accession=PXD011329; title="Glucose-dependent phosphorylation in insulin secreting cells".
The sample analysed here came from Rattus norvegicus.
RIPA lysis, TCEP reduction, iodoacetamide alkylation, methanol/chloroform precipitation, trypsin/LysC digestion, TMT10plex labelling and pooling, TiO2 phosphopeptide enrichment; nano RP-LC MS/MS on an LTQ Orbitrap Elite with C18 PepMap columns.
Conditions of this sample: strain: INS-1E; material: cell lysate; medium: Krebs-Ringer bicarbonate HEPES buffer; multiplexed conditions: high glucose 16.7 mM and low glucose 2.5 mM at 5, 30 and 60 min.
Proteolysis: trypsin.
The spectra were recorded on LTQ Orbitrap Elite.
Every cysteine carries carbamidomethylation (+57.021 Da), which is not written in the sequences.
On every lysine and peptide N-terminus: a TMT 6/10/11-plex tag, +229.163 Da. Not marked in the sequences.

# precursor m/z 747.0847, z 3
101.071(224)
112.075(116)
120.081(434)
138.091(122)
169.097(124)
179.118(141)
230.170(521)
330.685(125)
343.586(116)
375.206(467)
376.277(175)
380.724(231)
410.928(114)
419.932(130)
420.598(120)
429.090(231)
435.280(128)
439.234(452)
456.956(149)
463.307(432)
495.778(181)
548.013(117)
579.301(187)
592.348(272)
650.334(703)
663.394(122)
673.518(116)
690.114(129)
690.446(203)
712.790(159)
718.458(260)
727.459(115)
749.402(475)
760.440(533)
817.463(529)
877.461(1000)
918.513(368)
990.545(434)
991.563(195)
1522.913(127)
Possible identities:
  AYDAVQLFALTGPAESK, 99%
Mods: only the fixed ones
Chemical formula: C97[13C]8H165N21[15N]2O30
Monoisotopic mass: 2238.2302 Da
Cleavages seen: 12 of 16
Protein: Guanine nucleotide-binding protein G(z) subunit alpha (Gnaz, P19627)
Residues: 101-117
Organism: Rattus norvegicus
Neutral mass: 2238.232 Da
Peak identities:
101.071(224) imm(Q)
112.075(116) unknown
120.081(434) imm(F)
138.091(122) unknown
169.097(124) int. PA
179.118(141) unknown
230.170(521) whole tag
330.685(125) unknown
343.586(116) unknown
375.206(467) unknown
376.277(175) y1
380.724(231) y5(2+)
410.928(114) unknown
419.932(130) unknown
420.598(120) unknown
429.090(231) unknown
435.280(128) unknown
439.234(452) unknown
456.956(149) unknown
463.307(432) y2
495.778(181) unknown
548.013(117) unknown
579.301(187) b3
592.348(272) y3
650.334(703) b4
663.394(122) y4
673.518(116) unknown
690.114(129) unknown
690.446(203) unknown
712.790(159) unknown
718.458(260) unknown
727.459(115) unknown
749.402(475) b5
760.440(533) y5
817.463(529) y6
877.461(1000) b6
918.513(368) y7
990.545(434) b7
991.563(195) unknown
1522.913(127) unknown